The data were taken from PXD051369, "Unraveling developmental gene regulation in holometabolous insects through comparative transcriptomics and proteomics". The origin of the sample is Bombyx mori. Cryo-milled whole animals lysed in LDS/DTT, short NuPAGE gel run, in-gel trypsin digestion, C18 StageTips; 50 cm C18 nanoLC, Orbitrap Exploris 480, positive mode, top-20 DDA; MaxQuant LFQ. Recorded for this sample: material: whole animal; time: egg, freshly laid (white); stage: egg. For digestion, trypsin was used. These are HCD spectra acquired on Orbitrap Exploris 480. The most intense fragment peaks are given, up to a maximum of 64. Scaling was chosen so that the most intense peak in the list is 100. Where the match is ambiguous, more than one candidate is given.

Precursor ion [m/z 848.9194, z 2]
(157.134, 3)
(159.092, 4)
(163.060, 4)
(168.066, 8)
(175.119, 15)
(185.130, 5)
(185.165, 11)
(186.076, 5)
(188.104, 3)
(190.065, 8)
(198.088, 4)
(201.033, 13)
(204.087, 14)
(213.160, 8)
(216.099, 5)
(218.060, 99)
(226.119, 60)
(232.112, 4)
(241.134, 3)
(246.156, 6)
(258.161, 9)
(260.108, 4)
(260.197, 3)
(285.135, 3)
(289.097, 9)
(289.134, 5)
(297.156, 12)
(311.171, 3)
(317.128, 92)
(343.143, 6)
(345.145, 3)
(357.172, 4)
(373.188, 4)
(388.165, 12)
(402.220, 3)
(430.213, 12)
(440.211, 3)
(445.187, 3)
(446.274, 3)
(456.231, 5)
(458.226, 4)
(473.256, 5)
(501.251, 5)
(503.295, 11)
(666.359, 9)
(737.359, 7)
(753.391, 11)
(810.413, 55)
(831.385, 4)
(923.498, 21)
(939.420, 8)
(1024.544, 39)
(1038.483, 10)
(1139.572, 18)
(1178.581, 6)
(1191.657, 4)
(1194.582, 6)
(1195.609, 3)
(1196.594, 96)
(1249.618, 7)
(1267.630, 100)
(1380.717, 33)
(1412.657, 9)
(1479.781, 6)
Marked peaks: 175.119 -> y1 +R, 246.156 -> y2 +A, 446.274 -> y4 +SL, 503.295 -> y5 +G, 666.359 -> y6 +Y, 753.391 -> y7 +S, 810.413 -> y8 +G, 923.498 -> y9 +L, 1024.544 -> y10 +T, 1139.572 -> y11 +D, 1196.594 -> y12 +G, 1267.630 -> y13 +A, 1380.717 -> y14 +I, 1479.781 -> y15 +V, 218.060 -> b2 +GC[+57.0215], 317.128 -> b3 +V, 430.213 -> b4 +I, 501.251 -> b5 +A, 1178.581 -> y12-H2O, 1249.618 -> y13-H2O, 190.065 -> a2, 289.134 -> a3, 402.220 -> a4, 473.256 -> a5, 157.134 -> internal IA-CO, 185.130 -> internal IA, 185.165 -> internal VI-CO, 213.160 -> internal VI, 232.112 -> internal C[+57.0215]V-CO, 260.108 -> internal C[+57.0215]V, 373.188 -> internal C[+57.0215]VI
Interpretation: GC[+57.0215]VIAGDTLGSYGSLAR
Certainty: 0.99
Other contenders: n/a
Mods: carbamidomethylation on C2
Molecular formula: C71H117N21O25S
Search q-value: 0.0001
Neutral mass: 1695.824 Da